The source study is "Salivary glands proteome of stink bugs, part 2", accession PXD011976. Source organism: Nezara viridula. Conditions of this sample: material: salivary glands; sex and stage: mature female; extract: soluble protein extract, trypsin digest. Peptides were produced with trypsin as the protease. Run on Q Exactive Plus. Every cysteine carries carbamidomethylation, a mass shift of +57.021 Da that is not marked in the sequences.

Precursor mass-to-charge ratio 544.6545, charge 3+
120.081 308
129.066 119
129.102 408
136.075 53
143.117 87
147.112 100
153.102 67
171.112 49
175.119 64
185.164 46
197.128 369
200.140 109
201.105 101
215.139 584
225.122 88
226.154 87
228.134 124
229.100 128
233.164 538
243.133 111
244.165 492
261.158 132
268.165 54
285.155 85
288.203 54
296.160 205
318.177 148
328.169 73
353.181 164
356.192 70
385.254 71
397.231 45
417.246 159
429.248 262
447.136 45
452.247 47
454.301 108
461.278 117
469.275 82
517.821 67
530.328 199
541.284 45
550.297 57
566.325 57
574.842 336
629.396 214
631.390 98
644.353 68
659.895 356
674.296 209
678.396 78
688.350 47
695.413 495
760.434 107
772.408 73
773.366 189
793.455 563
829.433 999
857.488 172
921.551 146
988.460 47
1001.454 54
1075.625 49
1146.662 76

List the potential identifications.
{"EIAGLNIKPNQPLPK": "confident, 99%"}

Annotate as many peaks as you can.
147.112,y1
244.165,y2
454.301,y4
793.455,y7
397.231,y7 2+
921.551,y8
461.278,y8 2+
517.821,y9 2+
574.842,y10 2+
631.390,y11 2+
659.895,y12 2+
695.413,y13 2+
243.133,b2
129.102,y1-H2O
226.154,y2-H2O
566.325,y10-NH3 2+
225.122,b2-H2O
296.160,b3-H2O
353.181,b4-H2O
215.139,a2
285.155,GLN internal
356.192,AGLN internal
550.297,PNQPL internal
Another precursor seems to contribute: VKDTDDVPMVLVGNK/3 at m/z 543.96, with y3 318.177, y4 417.246, y5 530.328, y6 629.396, b6 674.296, y7 760.434, b7 773.366, y8 857.488, b9 1001.454